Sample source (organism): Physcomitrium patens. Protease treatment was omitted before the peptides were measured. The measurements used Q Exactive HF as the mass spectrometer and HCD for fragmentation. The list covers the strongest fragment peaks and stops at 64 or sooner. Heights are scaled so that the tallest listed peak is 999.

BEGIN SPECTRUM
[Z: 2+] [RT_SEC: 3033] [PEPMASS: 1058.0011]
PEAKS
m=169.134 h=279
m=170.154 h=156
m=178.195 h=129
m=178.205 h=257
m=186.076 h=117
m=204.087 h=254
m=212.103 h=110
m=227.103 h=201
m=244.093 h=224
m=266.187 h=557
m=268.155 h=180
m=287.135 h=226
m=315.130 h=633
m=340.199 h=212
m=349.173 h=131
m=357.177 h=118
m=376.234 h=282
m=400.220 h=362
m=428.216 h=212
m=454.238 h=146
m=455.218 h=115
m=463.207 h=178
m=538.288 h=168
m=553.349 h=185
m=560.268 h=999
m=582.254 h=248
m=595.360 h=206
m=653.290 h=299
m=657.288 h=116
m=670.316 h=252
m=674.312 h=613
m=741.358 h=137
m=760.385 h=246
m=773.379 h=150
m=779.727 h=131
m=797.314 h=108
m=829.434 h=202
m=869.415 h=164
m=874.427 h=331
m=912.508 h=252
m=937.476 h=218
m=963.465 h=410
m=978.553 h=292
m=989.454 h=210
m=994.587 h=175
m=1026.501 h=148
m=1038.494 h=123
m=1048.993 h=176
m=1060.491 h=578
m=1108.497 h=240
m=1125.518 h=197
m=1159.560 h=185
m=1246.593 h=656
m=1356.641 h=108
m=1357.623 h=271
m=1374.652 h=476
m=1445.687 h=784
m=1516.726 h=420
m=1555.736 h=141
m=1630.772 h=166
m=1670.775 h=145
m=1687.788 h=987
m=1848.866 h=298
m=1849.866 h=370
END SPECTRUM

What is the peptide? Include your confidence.
1. AGDAIGNAAQSVADTVNPNKSD (0.99)

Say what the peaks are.
212.103 is internal-NP; 244.093 is b3; 287.135 is a4; 315.130 is b4; 340.199 is internal-PNK; 349.173 is y3; 357.177 is internal-GDAI; 400.220 is a5; 428.216 is b5; 454.238 is internal-NPNK; 560.268 is y5; 582.254 is b7-17; 653.290 is b8-17; 657.288 is y6-17; 670.316 is b8; 674.312 is y6; 741.358 is b9; 773.379 is y7; 869.415 is b10; 874.427 is y8; 989.454 is y9; 1038.494 is b12-17; 1048.993 is p-18(2+); 1060.491 is y10; 1159.560 is y11; 1246.593 is y12; 1356.641 is y13-18; 1357.623 is y13-17; 1374.652 is y13; 1445.687 is y14; 1516.726 is y15; 1555.736 is b17; 1630.772 is y16; 1670.775 is y17-17; 1687.788 is y17

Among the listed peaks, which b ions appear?
b3, b4, b5, b8, b9, b10 and b17.

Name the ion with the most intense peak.
m/z 560.268 is due to y5, that is, the last 5 residues (PNKSD), charge 1+.

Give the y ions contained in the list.
y3, y5, y6, y7, y8, y9, y10, y11, y12, y13, y14, y15, y16 and y17.